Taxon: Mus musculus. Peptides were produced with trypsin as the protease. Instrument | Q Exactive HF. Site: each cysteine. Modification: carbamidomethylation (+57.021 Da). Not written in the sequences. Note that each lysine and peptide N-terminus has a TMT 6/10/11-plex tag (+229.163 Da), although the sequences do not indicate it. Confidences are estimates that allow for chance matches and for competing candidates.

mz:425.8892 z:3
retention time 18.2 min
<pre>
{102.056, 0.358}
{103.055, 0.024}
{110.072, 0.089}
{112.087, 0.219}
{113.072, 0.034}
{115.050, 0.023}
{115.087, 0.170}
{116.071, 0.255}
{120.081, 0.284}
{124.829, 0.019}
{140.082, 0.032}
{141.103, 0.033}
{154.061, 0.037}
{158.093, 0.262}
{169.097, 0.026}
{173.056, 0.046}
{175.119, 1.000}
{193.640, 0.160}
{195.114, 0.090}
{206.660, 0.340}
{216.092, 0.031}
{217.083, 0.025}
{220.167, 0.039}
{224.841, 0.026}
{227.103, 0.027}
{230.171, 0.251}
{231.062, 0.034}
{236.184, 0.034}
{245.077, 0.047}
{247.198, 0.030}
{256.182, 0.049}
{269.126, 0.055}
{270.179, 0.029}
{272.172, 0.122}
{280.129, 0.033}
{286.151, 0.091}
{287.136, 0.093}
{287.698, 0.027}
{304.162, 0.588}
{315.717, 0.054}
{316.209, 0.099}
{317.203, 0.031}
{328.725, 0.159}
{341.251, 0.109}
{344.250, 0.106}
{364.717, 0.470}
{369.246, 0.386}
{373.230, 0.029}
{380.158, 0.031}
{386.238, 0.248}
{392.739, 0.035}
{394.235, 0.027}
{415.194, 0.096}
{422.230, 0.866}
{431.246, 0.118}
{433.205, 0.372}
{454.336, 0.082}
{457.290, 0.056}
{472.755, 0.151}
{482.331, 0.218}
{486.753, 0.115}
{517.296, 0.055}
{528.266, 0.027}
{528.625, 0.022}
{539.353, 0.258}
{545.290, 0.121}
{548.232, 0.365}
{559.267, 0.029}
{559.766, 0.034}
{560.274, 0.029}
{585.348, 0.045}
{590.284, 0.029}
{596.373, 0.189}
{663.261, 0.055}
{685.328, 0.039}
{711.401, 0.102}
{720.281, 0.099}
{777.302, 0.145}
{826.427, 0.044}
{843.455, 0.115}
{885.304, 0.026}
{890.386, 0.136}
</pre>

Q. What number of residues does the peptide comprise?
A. Its length is 9 residues.

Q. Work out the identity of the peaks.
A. 175.119 = y1; 304.162 = y2; 433.205 = y3; 548.232 = y4; 663.261 = y5; 720.281 = y6; 777.302 = y7; 890.386 = y8; 193.640 = b1^2; 364.717 = b5^2; 843.455 = b6; 422.230 = b6^2; 486.753 = b7^2; 158.093 = y1-NH3; 286.151 = y2-H2O; 287.136 = y2-NH3; 415.194 = y3-H2O; 482.331 = b2-NH3; 539.353 = b3-NH3; 270.179 = b3-NH3^2; 596.373 = b4-NH3; 711.401 = b5-NH3; 826.427 = b6-NH3; 115.050 = GG internal; 173.056 = GD internal; 217.083 = DE-CO internal; 231.062 = DD internal; 245.077 = DE internal; 102.056 = imm(E); 112.087 = imm(R-NH3); 230.171 = tag ion

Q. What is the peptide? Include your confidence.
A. RLGGDDEER (0.99)

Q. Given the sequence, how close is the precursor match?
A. By calculation the m/z is 425.8879, which means an error of +3.1 ppm.

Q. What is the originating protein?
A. Eukaryotic translation initiation factor 3 subunit A (Eif3a, P23116), residues 938 to 946.